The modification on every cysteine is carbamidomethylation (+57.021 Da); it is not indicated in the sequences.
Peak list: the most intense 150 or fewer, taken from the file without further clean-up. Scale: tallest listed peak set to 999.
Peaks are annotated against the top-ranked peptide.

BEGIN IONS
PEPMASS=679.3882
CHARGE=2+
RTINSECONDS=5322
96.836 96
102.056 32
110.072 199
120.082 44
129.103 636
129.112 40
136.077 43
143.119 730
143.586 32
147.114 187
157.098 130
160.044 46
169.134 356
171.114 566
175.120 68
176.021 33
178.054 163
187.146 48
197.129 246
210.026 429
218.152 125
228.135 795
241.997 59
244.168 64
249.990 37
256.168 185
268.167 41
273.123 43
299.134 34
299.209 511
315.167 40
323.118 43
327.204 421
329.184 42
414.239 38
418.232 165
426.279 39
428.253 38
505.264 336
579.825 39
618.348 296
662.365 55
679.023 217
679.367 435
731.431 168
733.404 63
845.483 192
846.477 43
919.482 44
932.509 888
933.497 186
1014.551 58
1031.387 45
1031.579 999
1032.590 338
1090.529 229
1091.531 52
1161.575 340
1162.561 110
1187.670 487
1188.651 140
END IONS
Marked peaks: [(102.056, "E immonium"), (129.103, "y1-H2O"), (143.119, "a2"), (147.114, "y1"), (157.098, "int(VG)"), (171.114, "b2"), (218.152, "y2"), (228.135, "b3"), (256.168, "int(VGV)"), (299.209, "a4"), (315.167, "int(SNL)"), (327.204, "b4"), (329.184, "y3-H2O"), (414.239, "y8-H2O++"), (418.232, "y4"), (428.253, "int(SNLL)"), (505.264, "y5"), (618.348, "y6"), (731.431, "y7"), (845.483, "y8"), (932.509, "y9"), (1014.551, "y10-NH3"), (1031.579, "y10"), (1032.590, "y10 13C"), (1187.670, "y12")]
Best match: AVGVVSNLLSAEAK (confidence 0.99)
Chemical formula: C59H104N16O20
Theoretical neutral mass: 1356.7613 Da
Order not shown by the fragments: A1-V2, A11-E12

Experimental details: Digestion protease: trypsin. Mass spectrometer: Q Exactive.